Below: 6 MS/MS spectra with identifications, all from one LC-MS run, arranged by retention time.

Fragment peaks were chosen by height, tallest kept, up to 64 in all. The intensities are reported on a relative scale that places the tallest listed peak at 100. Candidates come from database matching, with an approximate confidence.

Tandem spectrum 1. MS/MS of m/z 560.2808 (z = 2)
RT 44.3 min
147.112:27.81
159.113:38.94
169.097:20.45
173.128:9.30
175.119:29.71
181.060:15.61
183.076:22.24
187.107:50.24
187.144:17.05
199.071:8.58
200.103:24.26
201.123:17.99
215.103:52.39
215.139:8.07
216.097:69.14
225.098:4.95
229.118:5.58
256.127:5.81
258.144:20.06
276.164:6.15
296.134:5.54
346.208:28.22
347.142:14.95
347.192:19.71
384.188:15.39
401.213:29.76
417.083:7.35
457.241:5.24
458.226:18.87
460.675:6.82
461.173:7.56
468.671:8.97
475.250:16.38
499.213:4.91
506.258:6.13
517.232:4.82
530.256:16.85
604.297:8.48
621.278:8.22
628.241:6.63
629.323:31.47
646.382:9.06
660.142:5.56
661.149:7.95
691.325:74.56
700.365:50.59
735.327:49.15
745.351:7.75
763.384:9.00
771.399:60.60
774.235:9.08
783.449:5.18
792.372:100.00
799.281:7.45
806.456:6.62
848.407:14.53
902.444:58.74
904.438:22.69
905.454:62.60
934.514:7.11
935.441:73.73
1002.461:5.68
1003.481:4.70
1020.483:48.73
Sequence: VDLTSEQAEK
Assignment confidence: firm
Explained peaks: {"y1": 147.112, "a2": 187.107, "b2": 215.103, "y2-H2O": 258.144, "y3": 347.192, "y4-H2O": 457.241, "y4-NH3": 458.226, "y4": 475.250, "y5": 604.297, "y6": 691.325, "y7": 792.372, "y8": 905.454, "y9": 1020.483}

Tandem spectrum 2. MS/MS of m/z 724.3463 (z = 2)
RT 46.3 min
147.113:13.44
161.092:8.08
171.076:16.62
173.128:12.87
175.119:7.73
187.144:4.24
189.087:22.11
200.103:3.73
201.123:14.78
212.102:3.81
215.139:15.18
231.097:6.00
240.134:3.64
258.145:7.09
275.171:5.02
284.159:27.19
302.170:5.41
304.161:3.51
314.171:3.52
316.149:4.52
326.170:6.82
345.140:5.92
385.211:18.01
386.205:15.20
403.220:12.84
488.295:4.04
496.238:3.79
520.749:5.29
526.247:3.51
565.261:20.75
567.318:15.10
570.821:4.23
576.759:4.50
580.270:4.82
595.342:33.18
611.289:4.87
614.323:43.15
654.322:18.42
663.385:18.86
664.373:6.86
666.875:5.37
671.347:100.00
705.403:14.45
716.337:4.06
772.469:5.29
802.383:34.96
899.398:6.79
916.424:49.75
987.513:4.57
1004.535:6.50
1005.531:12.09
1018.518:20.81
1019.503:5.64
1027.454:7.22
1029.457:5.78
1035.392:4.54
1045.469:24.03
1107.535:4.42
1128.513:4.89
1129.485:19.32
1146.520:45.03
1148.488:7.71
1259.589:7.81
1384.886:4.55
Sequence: STLTENMGPNQQK
Assignment confidence: firm
Explained peaks: {"y1": 147.113, "a2": 161.092, "b2-H2O": 171.076, "internal-TL-CO": 187.144, "b2": 189.087, "internal-PN": 212.102, "internal-TL": 215.139, "internal-TE": 231.097, "y2-NH3": 258.145, "y2": 275.171, "b3-H2O": 284.159, "b3": 302.170, "internal-TEN": 345.140, "b4-H2O": 385.211, "y3-NH3": 386.205, "b4": 403.220, "y5": 614.323, "y6-NH3": 654.322, "y6": 671.347, "y7": 802.383, "y8-NH3": 899.398, "y8": 916.424, "b10-H2O": 1027.454, "b10": 1045.469, "y10-H2O": 1128.513, "y10-NH3": 1129.485, "y10": 1146.520, "y11": 1259.589}

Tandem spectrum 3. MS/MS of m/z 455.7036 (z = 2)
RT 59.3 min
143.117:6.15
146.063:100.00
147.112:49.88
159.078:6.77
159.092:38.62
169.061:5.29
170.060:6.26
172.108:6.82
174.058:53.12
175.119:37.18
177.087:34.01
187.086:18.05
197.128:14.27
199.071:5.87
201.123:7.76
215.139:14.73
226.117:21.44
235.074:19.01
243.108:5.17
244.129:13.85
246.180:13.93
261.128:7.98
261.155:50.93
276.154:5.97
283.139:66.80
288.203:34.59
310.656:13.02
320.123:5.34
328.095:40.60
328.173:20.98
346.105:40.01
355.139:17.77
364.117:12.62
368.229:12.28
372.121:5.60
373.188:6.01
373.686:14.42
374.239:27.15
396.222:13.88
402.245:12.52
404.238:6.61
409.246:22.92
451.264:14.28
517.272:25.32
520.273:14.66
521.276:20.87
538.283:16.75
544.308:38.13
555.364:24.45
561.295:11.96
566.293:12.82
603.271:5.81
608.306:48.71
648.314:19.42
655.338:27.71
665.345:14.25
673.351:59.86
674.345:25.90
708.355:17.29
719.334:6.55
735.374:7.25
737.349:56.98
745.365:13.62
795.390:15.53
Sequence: [+42.0106]-MESM[+15.9949]LNK
Assignment confidence: firm
Explained peaks: {"a1": 146.063, "y1": 147.112, "b1": 174.058, "y2-NH3": 244.129, "y2": 261.155, "internal-ESM[+15.9949]-H2O": 346.105, "internal-ESM[+15.9949]": 364.117, "b3-H2O": 372.121, "y3": 374.239, "y4": 521.276, "y5-CH4SO": 544.308, "y5": 608.306, "y6-CH4SO": 673.351, "y6-H2O": 719.334, "y6": 737.349}

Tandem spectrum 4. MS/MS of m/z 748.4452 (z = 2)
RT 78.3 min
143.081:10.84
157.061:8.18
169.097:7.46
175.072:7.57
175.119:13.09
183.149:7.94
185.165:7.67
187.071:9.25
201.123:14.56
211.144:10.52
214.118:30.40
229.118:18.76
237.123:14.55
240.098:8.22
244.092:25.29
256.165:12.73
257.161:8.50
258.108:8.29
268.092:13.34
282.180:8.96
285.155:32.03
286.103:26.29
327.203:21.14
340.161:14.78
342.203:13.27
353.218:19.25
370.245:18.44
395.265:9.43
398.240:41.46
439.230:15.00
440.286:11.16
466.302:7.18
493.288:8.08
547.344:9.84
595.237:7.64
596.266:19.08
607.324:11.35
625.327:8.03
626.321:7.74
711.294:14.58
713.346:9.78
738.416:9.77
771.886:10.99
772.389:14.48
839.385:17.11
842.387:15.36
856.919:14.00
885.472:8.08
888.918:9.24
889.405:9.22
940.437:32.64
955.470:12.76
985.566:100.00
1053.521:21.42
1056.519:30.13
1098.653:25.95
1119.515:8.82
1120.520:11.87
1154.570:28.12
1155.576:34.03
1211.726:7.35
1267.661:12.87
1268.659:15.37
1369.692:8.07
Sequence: AAAALLPNQVSVITK
Assignment confidence: good
Explained peaks: {"b2": 143.081, "b3": 214.118, "internal-AAL": 256.165, "a4": 257.161, "b4": 285.155, "internal-AAAL": 327.203, "internal-PNQ": 340.161, "a5": 370.245, "internal-ALLP": 395.265, "b5": 398.240, "internal-PNQV": 439.230, "y9++": 493.288, "y5": 547.344, "internal-PNQVSV": 625.327, "y9": 985.566, "y10": 1098.653, "y11": 1211.726}

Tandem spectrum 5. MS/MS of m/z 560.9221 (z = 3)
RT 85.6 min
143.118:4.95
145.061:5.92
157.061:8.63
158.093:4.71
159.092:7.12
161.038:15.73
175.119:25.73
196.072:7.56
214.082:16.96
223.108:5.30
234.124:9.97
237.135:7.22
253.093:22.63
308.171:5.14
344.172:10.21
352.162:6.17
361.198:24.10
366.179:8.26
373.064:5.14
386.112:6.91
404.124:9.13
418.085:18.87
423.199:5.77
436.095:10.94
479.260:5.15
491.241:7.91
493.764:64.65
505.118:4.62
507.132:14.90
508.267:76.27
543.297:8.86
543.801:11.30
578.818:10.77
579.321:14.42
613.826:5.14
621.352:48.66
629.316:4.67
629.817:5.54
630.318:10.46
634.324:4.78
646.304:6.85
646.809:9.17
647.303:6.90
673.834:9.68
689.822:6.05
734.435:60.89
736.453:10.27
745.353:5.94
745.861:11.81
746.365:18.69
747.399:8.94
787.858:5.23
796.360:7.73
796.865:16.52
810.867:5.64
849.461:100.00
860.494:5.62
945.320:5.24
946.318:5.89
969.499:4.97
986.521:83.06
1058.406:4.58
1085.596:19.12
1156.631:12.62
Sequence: SCGSSCAVHDLIFWR
Assignment confidence: good
Explained peaks: {"internal-GS": 145.061, "y1-NH3": 158.093, "immonium W": 159.092, "internal-CG": 161.038, "y1": 175.119, "internal-VH": 237.135, "internal-HD": 253.093, "internal-AVH": 308.171, "y2-NH3": 344.172, "internal-VHD": 352.162, "y2": 361.198, "internal-HDL": 366.179, "b5-H2O": 404.124, "internal-AVHD": 423.199, "internal-HDLI": 479.260, "y3-NH3": 491.241, "y7++": 493.764, "b6-H2O": 507.132, "y3": 508.267, "y8++": 543.297, "y8++ isotope": 543.801, "y9++": 578.818, "y9++ isotope": 579.321, "y4": 621.352, "y10++": 630.318, "y11++": 673.834, "y5": 734.435, "y13++": 745.861, "y13++ isotope": 746.365, "y6": 849.461, "y7-NH3": 969.499, "y7": 986.521, "y8": 1085.596, "y9": 1156.631}

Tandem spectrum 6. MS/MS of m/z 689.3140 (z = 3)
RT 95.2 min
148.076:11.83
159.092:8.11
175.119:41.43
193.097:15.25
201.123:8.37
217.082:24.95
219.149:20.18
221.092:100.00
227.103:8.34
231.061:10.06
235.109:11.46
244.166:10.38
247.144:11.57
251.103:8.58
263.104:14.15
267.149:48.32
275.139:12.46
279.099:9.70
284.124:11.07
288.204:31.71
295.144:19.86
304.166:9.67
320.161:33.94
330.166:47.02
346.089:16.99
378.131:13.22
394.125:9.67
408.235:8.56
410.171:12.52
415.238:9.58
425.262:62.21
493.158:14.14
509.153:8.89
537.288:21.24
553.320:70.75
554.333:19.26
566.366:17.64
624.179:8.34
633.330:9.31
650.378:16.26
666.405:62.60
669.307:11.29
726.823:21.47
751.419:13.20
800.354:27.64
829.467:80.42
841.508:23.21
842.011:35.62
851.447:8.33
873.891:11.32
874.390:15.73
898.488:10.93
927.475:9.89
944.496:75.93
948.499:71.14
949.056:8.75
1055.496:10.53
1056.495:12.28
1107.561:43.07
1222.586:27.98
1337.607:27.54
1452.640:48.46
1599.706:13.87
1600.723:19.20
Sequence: YGVFFDDDYDYLQHLR
Assignment confidence: firm
Explained peaks: {"y1": 175.119, "a2": 193.097, "internal-VF-CO": 219.149, "b2": 221.092, "internal-DD": 231.061, "internal-FD-CO": 235.109, "internal-VF": 247.144, "internal-DY-CO": 251.103, "internal-FD": 263.104, "internal-FF-CO": 267.149, "internal-DY": 279.099, "y2": 288.204, "internal-FF": 295.144, "internal-GVF": 304.166, "b3": 320.161, "internal-DDD": 346.089, "internal-FDD": 378.131, "internal-DDY": 394.125, "y3-NH3": 408.235, "internal-FFD": 410.171, "y6++": 415.238, "y3": 425.262, "internal-FDDD": 493.158, "internal-DDDY": 509.153, "y4": 553.320, "y5": 666.405, "y10++": 669.307, "y11++": 726.823, "y12++": 800.354, "y6": 829.467, "y13++": 873.891, "y13++ isotope": 874.390, "y7-NH3": 927.475, "y7": 944.496, "y8": 1107.561, "y9": 1222.586, "y10": 1337.607, "y11": 1452.640, "y12": 1599.706}

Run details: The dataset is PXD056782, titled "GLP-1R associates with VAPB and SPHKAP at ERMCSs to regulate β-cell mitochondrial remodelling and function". Species sampled: Rattus norvegicus. The study asks how the activated GLP-1 receptor in pancreatic beta cells links to mitochondrial remodelling. Anti-FLAG co-immunoprecipitates from rat INS-1 832/3 cells stably expressing SNAP/FLAG-tagged human GLP-1R were analysed by label-free LC-MS/MS to define receptor interactors under vehicle versus brief agonist stimulation. Sample details: material: beta cell line (insulinoma cells); extract: anti-FLAG co-immunoprecipitate, on-bead tryptic digest. For digestion, trypsin was used. The spectra come from Q Exactive, and fragmentation was by HCD.